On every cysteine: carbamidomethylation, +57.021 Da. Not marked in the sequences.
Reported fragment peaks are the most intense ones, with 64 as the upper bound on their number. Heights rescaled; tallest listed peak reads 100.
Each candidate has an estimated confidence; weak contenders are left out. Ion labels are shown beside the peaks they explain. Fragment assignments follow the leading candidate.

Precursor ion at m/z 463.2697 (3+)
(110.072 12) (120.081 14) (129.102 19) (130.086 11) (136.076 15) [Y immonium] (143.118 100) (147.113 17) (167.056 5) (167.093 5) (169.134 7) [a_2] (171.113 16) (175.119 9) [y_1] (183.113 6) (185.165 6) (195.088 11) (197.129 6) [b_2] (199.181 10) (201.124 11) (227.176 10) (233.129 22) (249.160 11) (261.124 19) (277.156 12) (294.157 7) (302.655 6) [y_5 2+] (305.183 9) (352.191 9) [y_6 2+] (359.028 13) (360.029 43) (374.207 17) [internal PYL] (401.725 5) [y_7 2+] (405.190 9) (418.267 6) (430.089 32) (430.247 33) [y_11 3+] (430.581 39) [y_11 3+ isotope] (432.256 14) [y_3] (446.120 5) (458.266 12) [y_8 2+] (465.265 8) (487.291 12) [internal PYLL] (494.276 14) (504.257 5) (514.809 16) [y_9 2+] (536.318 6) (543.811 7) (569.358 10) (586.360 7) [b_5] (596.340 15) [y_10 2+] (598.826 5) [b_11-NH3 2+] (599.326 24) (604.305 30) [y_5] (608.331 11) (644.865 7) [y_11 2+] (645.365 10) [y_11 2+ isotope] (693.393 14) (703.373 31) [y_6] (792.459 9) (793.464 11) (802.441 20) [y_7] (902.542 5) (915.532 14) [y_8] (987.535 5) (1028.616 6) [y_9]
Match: VPYLLVVGDKER (0.99)
Mods: none
Molecular formula: C64H106N16O18
Theoretical neutral mass: 1386.7871 Da
Share of listed intensity explained: 38%
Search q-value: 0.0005
Protein: Threonine--tRNA ligase (thrS, Q2SVD8)
Protein positions: 589-600
Neutral mass: 1386.787 Da

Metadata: The study covers Homo sapiens and Burkholderia thailandensis. The sample: extract: total lysate (input); fraction: gel band 9. The digesting enzyme was trypsin. The instrument was Q Exactive.